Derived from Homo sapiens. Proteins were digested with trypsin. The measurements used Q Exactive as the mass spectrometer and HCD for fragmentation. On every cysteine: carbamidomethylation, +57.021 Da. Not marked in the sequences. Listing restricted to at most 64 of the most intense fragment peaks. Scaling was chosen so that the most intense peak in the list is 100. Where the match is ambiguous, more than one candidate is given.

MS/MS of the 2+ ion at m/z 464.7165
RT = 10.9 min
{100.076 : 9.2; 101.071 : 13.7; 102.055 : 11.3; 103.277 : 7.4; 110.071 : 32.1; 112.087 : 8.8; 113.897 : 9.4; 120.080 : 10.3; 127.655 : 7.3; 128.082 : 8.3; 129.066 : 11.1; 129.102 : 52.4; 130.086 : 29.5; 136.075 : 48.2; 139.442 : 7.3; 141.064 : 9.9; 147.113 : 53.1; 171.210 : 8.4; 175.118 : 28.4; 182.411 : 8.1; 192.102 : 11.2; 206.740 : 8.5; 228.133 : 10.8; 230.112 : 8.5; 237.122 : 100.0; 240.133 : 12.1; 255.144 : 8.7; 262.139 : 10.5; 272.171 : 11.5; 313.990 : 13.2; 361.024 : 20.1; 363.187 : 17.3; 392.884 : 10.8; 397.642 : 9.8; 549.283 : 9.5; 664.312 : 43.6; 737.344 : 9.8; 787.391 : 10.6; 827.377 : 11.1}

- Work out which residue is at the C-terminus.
  Lysine, K.

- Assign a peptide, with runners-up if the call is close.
  TYDSVTDK, probability 99%

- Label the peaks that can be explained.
  237.122: a2; 147.113: y1; 129.102: y1-H2O; 136.075: Y immonium; 664.312: y6; 130.086: y1-NH3; 363.187: y3; 827.377: y7; 262.139: y2; 549.283: y5

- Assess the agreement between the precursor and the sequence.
  The mass error is -0.1 ppm, as the calculated m/z is 464.7165.

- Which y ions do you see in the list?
  y1, y2, y3, y5, y6 and y7.

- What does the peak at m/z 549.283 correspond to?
  m/z 549.283 represents y5, namely the last 5 residues (SVTDK), charge 1+.

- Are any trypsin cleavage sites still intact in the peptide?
  None were missed.